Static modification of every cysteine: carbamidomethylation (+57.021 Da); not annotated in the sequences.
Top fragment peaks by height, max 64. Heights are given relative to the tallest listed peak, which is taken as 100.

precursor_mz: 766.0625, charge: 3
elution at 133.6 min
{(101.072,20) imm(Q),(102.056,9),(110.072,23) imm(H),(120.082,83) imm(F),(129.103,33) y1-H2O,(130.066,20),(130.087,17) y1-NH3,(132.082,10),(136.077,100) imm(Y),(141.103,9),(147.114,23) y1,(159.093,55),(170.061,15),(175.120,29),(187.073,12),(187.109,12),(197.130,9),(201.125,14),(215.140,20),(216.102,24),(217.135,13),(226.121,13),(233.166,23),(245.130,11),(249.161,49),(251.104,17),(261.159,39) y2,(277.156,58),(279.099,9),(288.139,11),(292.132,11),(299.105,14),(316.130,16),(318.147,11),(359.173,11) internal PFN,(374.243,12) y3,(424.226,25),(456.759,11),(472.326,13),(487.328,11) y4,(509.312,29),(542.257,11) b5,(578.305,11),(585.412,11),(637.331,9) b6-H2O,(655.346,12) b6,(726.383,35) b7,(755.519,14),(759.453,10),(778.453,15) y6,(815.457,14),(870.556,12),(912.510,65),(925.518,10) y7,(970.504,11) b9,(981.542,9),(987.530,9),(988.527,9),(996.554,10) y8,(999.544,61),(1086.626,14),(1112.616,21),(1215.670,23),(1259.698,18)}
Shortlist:
#1 TTTHTIAPFNTDAFYQLINK | 99%
PTMs: none; Bond coverage: 11 of 19; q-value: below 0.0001

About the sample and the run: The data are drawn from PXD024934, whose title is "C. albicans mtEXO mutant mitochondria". The analysed material came from Candida albicans. The proteins underwent trypsin digestion. The spectra come from LTQ Orbitrap Elite, and fragmentation was by HCD.